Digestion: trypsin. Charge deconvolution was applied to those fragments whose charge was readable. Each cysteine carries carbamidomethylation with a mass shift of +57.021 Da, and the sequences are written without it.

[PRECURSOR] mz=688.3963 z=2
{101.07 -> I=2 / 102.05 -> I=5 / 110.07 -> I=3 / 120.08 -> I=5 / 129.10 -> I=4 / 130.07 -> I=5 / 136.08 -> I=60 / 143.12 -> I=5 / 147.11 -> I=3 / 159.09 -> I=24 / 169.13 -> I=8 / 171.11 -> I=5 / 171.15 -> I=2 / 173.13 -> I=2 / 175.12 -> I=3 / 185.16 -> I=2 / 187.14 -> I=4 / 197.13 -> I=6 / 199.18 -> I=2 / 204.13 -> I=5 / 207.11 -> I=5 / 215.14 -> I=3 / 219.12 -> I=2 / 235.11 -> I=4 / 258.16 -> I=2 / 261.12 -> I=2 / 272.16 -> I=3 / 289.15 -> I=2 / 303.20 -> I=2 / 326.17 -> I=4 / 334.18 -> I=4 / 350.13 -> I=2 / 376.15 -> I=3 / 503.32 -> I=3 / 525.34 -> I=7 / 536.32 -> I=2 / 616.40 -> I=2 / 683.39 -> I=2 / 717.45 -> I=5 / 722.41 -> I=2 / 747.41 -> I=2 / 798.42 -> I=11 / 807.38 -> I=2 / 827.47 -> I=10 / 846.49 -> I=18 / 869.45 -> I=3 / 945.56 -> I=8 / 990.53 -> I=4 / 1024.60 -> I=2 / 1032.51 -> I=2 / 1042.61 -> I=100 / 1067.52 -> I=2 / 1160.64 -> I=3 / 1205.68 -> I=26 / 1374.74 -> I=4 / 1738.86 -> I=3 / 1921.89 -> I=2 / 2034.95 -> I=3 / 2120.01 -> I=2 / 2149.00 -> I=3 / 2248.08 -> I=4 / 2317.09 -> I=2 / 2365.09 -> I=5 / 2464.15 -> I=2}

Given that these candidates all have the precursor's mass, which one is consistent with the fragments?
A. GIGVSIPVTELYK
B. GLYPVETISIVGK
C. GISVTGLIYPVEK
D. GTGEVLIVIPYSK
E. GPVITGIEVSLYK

Final answer: B, GLYPVETISIVGK.

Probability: 99%
What each peak is: 102.05 (E immonium) | 129.10 (y1-H2O) | 136.08 (Y immonium) | 143.12 (a2) | 147.11 (y1) | 169.13 (internal PV-CO) | 171.11 (b2) | 187.14 (internal TI-CO) | 197.13 (internal PV) | 204.13 (y2) | 215.14 (internal TI) | 261.12 (internal YP) | 303.20 (y3) | 326.17 (internal PVE) | 334.18 (b3) | 503.32 (y5) | 616.40 (y6) | 717.45 (y7) | 846.49 (y8) | 945.56 (y9) | 1024.60 (y10-H2O) | 1042.61 (y10) | 1205.68 (y11)